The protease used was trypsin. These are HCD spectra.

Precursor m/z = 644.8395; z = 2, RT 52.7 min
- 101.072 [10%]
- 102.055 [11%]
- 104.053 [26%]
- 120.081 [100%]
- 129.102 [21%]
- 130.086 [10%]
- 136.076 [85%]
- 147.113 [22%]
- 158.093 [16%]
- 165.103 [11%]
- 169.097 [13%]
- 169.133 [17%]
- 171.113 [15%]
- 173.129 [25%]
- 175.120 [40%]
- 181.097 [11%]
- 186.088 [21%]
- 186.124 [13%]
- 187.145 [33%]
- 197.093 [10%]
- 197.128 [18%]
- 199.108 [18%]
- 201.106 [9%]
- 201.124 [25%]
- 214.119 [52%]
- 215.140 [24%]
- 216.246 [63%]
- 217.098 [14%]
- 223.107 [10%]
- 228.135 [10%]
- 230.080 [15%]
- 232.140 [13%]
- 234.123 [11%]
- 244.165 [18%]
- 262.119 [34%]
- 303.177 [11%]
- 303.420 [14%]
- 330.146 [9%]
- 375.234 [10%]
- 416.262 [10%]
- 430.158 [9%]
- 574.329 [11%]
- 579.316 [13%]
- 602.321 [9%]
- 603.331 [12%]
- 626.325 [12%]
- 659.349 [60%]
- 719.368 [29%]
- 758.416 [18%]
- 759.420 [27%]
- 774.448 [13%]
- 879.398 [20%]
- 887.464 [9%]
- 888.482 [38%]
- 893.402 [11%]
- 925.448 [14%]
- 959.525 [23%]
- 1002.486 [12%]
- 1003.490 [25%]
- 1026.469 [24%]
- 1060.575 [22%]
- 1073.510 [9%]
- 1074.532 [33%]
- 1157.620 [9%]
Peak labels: imm(M) = 104.05, y1-NH3 = 158.09, y1 = 175.12, a2 = 201.11, y2 = 232.14, y3 = 303.18, b3 = 330.15, y4 = 416.26, y6 = 574.33, y12++ = 579.32, y8 = 774.45, y9 = 888.48, y10 = 959.53, y11 = 1060.58, y12 = 1157.62
Best hit: MPTANLSSAIAGR
Chance of being right: 99%
PTMs: none
Theoretical neutral mass: 1287.6605 Da
Bonds covered: 10 of 12
Observed mass: 1287.664 Da
Probably co-isolated: VNADEVGGEALGR, 2+, precursor 643.82. Ions: b2 = 214.12, y6 = 602.32, y7 = 659.35, y8 = 758.42, y10 = 1002.49